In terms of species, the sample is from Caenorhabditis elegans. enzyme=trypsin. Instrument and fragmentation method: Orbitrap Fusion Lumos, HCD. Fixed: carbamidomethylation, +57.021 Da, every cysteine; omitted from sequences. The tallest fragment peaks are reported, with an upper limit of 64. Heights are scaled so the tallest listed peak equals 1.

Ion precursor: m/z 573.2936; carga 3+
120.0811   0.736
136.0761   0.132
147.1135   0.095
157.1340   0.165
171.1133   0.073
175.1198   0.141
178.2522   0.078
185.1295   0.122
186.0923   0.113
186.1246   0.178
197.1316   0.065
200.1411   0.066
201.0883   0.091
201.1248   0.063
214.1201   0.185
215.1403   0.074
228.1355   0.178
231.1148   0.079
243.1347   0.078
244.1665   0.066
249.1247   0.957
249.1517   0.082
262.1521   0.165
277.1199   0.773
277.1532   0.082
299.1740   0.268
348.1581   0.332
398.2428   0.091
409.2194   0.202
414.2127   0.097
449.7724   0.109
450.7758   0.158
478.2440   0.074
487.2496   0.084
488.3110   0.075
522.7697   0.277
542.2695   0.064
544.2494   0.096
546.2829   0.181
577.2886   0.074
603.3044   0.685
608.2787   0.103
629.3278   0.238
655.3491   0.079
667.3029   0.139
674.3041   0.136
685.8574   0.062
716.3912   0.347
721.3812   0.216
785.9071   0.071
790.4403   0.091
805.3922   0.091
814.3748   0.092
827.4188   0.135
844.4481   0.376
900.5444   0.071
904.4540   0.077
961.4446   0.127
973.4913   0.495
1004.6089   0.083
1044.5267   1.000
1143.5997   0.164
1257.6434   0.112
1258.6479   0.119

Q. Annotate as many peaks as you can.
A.
y1 +R: 175.12
y2 +S: 262.15
y3 +F: 409.22
y4 +H: 546.28
y5 +G: 603.30
y6 +I: 716.39
y7 +Q: 844.45
y8 +E: 973.49
y8²⁺: 487.25
y9 +A: 1044.53
y9²⁺: 522.77
y10 +V: 1143.60
y11 +N: 1257.64
y11²⁺: 629.33
y13²⁺ +AL: 721.38
y14²⁺ +E: 785.91
b2 +FE: 277.12
b3 +A: 348.16
y7-NH3: 827.42
y7-NH3²⁺: 414.21
y8-H2O²⁺: 478.24
a2: 249.12
int(AL-CO): 157.13
int(VA): 171.11
int(AL): 185.13
int(NV-CO): 186.12
int(LN-CO): 200.14
int(EA): 201.09
int(NV): 214.12
int(LN): 228.14
int(ALN): 299.17
int(ALNV): 398.24
F immonium: 120.08
y11 13C: 1258.65

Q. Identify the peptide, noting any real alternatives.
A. FEALNVAEQIGHFSR (0.99)

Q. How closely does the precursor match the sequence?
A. A theoretical m/z of 573.2934 puts the error at +0.4 ppm.